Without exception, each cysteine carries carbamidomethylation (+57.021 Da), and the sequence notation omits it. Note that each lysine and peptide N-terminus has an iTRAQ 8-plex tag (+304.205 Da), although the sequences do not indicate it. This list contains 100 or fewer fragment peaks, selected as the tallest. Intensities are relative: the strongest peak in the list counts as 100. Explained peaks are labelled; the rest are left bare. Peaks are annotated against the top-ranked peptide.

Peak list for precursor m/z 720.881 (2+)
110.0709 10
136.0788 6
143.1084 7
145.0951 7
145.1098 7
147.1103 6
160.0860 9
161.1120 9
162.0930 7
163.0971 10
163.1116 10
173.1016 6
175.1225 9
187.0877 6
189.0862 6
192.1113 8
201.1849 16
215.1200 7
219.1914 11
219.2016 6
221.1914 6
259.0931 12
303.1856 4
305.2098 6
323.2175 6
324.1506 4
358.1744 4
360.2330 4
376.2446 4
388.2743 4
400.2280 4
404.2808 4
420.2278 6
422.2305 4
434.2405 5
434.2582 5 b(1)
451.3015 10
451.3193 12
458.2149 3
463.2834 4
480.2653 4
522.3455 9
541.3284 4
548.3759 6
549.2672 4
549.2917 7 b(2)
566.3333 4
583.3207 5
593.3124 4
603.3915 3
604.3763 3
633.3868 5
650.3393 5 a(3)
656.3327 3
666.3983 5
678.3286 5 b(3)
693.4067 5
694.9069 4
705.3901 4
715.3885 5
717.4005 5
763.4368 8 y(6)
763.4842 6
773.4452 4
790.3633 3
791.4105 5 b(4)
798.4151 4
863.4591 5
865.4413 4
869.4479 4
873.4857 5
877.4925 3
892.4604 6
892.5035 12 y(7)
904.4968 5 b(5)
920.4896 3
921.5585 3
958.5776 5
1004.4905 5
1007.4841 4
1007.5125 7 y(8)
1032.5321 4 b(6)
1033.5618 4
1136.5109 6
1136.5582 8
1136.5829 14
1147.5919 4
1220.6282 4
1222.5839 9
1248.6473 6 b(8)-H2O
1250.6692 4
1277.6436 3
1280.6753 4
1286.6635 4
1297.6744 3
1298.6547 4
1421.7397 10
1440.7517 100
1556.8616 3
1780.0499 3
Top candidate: EDEILQYAR (90%)
Modified residues: only the fixed ones; Elemental formula: C56[13C]7H101N16[15N]O21; Monoisotopic mass: 1439.7563 Da; Matched intensity: 10%; Bonds covered: 6 of 8; Order not shown by the fragments: Y7-R9

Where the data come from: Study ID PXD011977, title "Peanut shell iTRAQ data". The sample comes from Arachis hypogaea. Recorded for this sample: run type: fraction series; material: shell; extract: high-pH reversed-phase peptide fraction; itraq channels: mixed treatment conditions. The peptides result from digestion with trypsin. The spectra were recorded on TripleTOF 5600.